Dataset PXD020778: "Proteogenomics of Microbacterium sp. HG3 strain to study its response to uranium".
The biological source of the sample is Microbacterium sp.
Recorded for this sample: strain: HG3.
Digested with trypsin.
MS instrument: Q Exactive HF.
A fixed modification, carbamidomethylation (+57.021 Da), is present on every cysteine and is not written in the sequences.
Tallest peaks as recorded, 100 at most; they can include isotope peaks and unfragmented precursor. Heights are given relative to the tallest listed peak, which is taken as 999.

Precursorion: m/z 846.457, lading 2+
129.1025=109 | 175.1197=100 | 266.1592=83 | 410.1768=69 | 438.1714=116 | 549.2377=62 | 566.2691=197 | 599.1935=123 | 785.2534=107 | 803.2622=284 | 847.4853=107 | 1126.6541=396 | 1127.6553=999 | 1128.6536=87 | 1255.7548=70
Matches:
  DANHKPELLVALSER (0.60)
Neutral mass: 1690.899 Da
Matched peaks:
175.1197,y1
410.1768,a4
438.1714,b4
549.2377,b5-NH3
566.2691,b5
1126.6541,y10